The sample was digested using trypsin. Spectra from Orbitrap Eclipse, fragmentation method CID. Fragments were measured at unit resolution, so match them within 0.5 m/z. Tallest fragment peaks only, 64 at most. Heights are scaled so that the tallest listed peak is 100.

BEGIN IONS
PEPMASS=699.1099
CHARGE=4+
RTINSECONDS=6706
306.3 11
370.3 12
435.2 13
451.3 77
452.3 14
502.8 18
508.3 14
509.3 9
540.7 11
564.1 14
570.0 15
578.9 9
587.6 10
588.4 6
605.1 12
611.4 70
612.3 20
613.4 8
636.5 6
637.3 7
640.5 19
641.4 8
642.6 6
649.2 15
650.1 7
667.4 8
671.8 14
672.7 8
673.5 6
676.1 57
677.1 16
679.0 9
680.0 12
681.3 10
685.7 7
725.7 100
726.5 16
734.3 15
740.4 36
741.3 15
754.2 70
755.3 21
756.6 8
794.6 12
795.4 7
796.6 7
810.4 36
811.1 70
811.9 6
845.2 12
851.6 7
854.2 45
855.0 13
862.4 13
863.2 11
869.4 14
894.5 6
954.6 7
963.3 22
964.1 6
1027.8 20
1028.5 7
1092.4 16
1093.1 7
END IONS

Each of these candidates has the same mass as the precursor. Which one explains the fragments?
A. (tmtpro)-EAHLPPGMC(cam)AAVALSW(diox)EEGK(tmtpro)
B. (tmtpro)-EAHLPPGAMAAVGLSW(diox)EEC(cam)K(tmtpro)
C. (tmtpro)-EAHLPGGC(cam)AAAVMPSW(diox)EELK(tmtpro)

B, sequence (tmtpro)-EAHLPPGAMAAVGLSW(diox)EEC(cam)K(tmtpro).

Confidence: fairly high
Peak labels: 306.3 y2 2+ | 435.2 y4 2+ | 451.3 y1 | 452.3 y1 13C | 605.1 b9 2+ | 611.4 y2 | 612.3 y2 13C | 640.5 b10 2+ | 676.1 b11 2+ | 725.7 b12 2+ | 740.4 y3 | 741.3 y3 13C | 754.2 b13 2+ | 810.4 b14 2+ | 845.2 b15-H2O 2+ | 854.2 b15 2+ | 869.4 y4 | 894.5 y13 2+ | 1027.8 b17 2+